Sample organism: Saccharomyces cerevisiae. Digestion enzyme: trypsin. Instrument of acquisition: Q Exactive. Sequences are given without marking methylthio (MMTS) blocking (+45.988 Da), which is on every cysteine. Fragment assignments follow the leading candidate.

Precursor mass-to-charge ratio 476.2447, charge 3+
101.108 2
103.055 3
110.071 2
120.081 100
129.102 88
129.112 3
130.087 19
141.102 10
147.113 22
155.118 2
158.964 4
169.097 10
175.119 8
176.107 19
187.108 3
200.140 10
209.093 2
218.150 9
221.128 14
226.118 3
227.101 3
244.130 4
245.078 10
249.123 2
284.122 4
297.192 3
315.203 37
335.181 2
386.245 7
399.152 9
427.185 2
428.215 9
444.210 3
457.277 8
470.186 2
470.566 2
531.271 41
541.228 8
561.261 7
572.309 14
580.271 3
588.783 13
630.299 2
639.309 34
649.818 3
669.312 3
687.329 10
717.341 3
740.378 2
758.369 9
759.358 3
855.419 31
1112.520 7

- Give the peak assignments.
  m/z 147.113: y1
m/z 218.150: y2
m/z 315.203: y3
m/z 386.245: y4
m/z 457.277: y5
m/z 687.329: y7
m/z 758.369: y8
m/z 649.818: y13²⁺
m/z 244.130: b2
m/z 444.210: b4
m/z 572.309: b5
m/z 335.181: b6²⁺
m/z 855.419: b8
m/z 428.215: b8²⁺
m/z 1112.520: b11
m/z 129.102: y1-H2O
m/z 130.087: y1-NH3
m/z 200.140: y2-H2O
m/z 297.192: y3-H2O
m/z 669.312: y7-H2O
m/z 226.118: b2-H2O
m/z 227.101: b2-NH3
m/z 427.185: b4-NH3
m/z 101.108: a1
m/z 470.566: precursor-NH3³⁺
m/z 284.122: int(PAD)
m/z 399.152: int(PADD)
m/z 470.186: int(PADDA)
m/z 541.228: int(PADDAA)

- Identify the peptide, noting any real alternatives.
  KDEAKPADDAAPAK, 0.99

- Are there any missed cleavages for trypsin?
  Uncut after K1; total 1.

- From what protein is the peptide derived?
  Elongation factor 1-gamma 2 (TEF4, P36008), residues 236 to 249.

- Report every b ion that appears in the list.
  b2, b4, b5, b6, b8 and b11.

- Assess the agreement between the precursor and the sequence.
  Theory gives m/z 476.2439; the error is then +1.6 ppm.